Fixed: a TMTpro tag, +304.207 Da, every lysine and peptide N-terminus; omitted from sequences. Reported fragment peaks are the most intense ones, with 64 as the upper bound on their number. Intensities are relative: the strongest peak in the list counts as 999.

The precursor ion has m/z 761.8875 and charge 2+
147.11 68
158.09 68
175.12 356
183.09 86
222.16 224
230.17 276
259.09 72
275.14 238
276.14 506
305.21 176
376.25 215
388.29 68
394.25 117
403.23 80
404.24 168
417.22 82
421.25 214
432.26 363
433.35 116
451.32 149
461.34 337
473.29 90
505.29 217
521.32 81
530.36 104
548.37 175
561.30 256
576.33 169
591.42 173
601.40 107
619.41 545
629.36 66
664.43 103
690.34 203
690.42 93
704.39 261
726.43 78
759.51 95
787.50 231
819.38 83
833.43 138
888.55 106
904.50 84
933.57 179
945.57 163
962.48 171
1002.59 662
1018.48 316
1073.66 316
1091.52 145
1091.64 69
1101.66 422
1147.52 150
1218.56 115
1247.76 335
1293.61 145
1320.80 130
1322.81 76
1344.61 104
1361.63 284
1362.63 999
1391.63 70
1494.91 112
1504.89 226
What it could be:
1) AEAQEEEASVR (very high)
Elemental formula: C56[13C]7H104N16[15N]2O25
Calculated monoisotopic mass: 1521.7596 Da
Precursor error: +0.6 ppm
Cleavages seen: 8 of 10
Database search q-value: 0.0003
Source protein: WD repeat-containing protein 46 (Wdr46, Q9Z0H1)
Protein positions: 134-144
Organism: Mus musculus
Precursor neutral mass: 1521.760 Da
Order taken from the database: A8-V10
Ion assignments:
147.11 68 ?
158.09 68 y1-NH3+
175.12 356 y1+
183.09 86 ?
222.16 224 ?
230.17 276 ?
259.09 72 ?
275.14 238 ?
276.14 506 ?
305.21 176 tag ion
376.25 215 b1+
388.29 68 ?
394.25 117 ?
403.23 80 ?
404.24 168 ?
417.22 82 ?
421.25 214 ?
432.26 363 y4+
433.35 116 ?
451.32 149 ?
461.34 337 ?
473.29 90 ?
505.29 217 b2+
521.32 81 ?
530.36 104 ?
548.37 175 ?
561.30 256 y5+
576.33 169 b3+
591.42 173 ?
601.40 107 ?
619.41 545 ?
629.36 66 ?
664.43 103 ?
690.34 203 y6+
690.42 93 ?
704.39 261 b4+
726.43 78 ?
759.51 95 ?
787.50 231 ?
819.38 83 y7+
833.43 138 b5+
888.55 106 ?
904.50 84 ?
933.57 179 ?
945.57 163 ?
962.48 171 b6+
1002.59 662 ?
1018.48 316 y9+
1073.66 316 ?
1091.52 145 b7+
1091.64 69 ?
1101.66 422 ?
1147.52 150 y10+
1218.56 115 ?
1247.76 335 ?
1293.61 145 ?
1320.80 130 ?
1322.81 76 ?
1344.61 104 ?
1361.63 284 ?
1362.63 999 ?
1391.63 70 ?
1494.91 112 ?
1504.89 226 ?

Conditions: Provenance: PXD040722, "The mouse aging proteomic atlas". The sample under study is from Mus musculus. Recorded for this sample: strain: C57BL/6J; genotype: wild type; mixed in run: ages 6, 15, 24 and 30 months. Digestion enzyme: trypsin. Acquisition instrument: Orbitrap Fusion Lumos.